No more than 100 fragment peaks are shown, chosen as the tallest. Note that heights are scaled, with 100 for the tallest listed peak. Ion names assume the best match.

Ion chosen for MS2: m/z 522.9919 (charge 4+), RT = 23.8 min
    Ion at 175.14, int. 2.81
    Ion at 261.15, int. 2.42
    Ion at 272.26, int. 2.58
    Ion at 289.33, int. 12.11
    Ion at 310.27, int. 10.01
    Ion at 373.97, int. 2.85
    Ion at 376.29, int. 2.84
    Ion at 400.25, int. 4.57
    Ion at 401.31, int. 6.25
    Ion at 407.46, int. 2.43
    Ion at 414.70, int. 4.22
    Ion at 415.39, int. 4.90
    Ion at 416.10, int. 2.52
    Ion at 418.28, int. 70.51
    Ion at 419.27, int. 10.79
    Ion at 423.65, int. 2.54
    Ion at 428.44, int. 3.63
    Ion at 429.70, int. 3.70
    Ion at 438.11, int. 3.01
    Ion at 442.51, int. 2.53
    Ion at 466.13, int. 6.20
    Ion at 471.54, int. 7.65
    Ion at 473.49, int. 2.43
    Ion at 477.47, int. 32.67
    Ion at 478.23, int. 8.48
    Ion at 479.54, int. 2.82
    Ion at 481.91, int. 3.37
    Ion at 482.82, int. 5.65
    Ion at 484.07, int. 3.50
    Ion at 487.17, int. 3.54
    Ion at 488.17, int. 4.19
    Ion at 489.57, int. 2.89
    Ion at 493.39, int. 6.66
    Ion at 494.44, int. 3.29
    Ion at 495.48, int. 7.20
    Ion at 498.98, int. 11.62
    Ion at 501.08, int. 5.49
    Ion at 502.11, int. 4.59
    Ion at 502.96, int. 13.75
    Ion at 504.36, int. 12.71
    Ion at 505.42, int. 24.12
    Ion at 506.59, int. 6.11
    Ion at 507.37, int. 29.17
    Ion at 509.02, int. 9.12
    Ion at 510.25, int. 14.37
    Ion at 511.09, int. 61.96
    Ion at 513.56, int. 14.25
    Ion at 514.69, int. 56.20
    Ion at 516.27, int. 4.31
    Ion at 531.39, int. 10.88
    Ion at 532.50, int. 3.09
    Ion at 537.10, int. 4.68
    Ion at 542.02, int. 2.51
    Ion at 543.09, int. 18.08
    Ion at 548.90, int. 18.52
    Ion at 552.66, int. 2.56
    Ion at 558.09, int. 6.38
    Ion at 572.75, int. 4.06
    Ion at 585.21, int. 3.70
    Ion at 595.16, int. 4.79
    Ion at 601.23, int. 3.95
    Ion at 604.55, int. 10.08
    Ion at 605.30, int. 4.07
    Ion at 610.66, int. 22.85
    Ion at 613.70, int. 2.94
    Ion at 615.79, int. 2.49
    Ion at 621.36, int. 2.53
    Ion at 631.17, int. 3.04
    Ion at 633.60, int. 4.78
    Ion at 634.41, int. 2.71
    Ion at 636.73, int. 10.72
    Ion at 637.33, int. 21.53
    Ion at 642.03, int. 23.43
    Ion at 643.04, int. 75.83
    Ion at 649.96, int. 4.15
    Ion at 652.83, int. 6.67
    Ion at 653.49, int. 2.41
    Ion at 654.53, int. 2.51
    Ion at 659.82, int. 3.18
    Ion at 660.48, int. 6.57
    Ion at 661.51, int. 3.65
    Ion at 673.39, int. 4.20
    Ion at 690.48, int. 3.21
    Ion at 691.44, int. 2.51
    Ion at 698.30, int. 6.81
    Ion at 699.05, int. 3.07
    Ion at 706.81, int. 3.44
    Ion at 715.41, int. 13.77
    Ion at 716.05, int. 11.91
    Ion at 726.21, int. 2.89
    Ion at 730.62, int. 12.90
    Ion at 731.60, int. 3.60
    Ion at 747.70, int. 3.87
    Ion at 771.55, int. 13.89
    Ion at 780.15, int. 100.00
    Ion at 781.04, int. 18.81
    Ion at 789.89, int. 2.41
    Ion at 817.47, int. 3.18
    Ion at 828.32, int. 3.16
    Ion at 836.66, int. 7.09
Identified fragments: y1 +R at 175.14 | y2 +N at 289.33 | y3 +E at 418.28 | y4 +I at 531.39 | y5 +E at 660.48 | y14 3+ at 610.66 | y15 3+ +P at 643.04 | b2 +YP at 261.15 | b10 2+ at 642.03 | b11 2+ +M[Oxidation] at 715.41 | b11 3+ at 477.47 | b12 2+ +E at 780.15 | y3 13C at 419.27 | y4 13C at 532.50 | y5 13C at 661.51
Call: YPLHENERENM[Oxidation]EIENR
Estimated probability: 99%
Molecular formula: C86H133N27O32S
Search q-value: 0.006

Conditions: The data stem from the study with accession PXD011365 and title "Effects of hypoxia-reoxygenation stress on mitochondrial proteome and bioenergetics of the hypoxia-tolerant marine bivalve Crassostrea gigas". The sample material stems from Magallana gigas. Experimental condition: material: gill mitochondria. Peptides were produced with trypsin as the protease. Tandem mass spectra were obtained by CID. The fragment scans are low resolution (about ±0.5 m/z).